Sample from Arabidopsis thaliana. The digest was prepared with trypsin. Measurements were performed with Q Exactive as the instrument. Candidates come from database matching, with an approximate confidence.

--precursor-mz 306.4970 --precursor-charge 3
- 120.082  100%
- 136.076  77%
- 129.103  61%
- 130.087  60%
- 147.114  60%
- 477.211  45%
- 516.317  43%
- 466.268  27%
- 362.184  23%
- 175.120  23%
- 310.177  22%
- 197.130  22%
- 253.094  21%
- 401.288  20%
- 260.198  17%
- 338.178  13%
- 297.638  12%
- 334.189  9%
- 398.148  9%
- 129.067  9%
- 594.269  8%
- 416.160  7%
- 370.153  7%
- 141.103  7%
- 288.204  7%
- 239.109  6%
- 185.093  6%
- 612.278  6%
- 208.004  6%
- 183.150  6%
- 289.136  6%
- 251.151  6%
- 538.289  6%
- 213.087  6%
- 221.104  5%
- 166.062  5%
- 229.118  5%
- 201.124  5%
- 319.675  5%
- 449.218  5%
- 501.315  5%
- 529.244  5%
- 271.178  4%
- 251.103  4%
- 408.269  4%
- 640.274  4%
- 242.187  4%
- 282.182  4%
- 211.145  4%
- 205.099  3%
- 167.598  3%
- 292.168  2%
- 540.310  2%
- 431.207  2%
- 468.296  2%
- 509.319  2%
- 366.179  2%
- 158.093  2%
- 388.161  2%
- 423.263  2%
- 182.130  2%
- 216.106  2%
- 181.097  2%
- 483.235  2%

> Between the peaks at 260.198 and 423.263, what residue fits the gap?
The residue mass of tyrosine (Y) is 163.063, which matches the gap of 163.065.

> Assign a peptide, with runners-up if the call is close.
* EIHDYLK - near certain

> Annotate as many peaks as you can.
y1-H2O+ = 129.103 | y1-NH3+ = 130.087 | Imm-Y = 136.076 | y1+ = 147.114 | b4-H2O++ = 239.109 | y2-H2O+ = 242.187 | y2+ = 260.198 | y5++ = 338.178 | b3-H2O+ = 362.184 | IHD internal = 366.179 | HDY internal = 416.160 | y3+ = 423.263 | b4-H2O+ = 477.211 | IHDY internal = 529.244 | y4+ = 538.289 | b5-H2O+ = 640.274

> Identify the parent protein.
Vacuolar protein sorting-associated protein 29 (VPS29, Q9STT2), residues 45 to 51.

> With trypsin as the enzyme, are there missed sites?
None.

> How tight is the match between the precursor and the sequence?
m/z (calc) = 306.4958; error = +4.1 ppm.

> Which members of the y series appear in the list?
y1, y2, y3, y4 and y5.